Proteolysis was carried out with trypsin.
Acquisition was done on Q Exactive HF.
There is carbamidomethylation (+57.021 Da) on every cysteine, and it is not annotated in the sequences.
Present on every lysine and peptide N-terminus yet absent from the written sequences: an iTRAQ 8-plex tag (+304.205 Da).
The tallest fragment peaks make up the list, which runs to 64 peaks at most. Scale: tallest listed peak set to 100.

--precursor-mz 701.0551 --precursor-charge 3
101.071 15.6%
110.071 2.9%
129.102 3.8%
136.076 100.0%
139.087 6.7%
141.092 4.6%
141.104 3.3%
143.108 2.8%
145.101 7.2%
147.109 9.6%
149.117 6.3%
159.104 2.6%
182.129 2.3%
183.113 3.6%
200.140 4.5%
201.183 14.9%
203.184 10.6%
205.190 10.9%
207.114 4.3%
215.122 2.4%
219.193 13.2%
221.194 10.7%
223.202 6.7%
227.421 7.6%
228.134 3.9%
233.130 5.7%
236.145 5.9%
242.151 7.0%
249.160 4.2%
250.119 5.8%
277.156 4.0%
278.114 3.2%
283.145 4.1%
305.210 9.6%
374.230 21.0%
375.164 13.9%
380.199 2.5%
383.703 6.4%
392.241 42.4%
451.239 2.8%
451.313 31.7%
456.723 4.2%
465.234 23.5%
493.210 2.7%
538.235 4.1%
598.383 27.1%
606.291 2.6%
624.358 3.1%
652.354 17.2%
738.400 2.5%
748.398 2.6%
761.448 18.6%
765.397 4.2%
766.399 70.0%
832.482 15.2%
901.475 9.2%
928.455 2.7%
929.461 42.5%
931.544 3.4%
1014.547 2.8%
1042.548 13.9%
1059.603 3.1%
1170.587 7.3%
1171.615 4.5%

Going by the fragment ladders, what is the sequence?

Precursor m/z 701.0551 at 3+ works out to 2100.143 Da neutral mass.

y-ion ladder, read starting at the C-terminus, from H2O plus a proton (19.018):
y1 451.313: +432.295 = K(+304.21)
y2 598.383: +147.070 = F
y3 761.448: +163.065 = Y
y4 832.482: +71.034 = A
y5 931.544: +99.062 = V
y6 1059.603: +128.059 = Q
The gap from the last y ion to the whole peptide (MH+) is 1041.55, which corresponds to residues left unassigned

From the N-terminus, the b series, with one proton (1.007) as its origin:
b1 392.241: +391.234 = S with the terminal +304.21
b3 652.354: +260.113 = maybe L/I + M(+15.99), or P + Y; order not shown
b4 766.399: +114.045 = N
b5 929.461: +163.062 = Y
b6 1042.548: +113.087 = L/I
b7 1170.587: +128.039 = Q

Putting the steps together: S(260.113 Da)NYLQVAYFK. This is not a full sequence. Each L may be isoleucine.

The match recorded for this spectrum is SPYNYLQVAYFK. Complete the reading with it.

260.113 Da is PY, whose residues add up to 260.116.
Peptide mass: 2100.151 Da (calculated).

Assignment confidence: 99%
What each peak is: 136.076 Y immonium; 766.399 b4; 929.461 b5; 392.241 b1; 451.313 y1; 598.383 y2; 761.448 y3; 652.354 b3; 101.071 Q immonium; 832.482 y4; 375.164 internal-PYN; 1042.548 b6; 305.210 whole tag; 1170.587 b7; 228.134 internal-QV; 931.544 y5; 278.114 internal-YN; 624.358 a3; 1059.603 y6; 1014.547 a6; 748.398 b4-18; 738.400 a4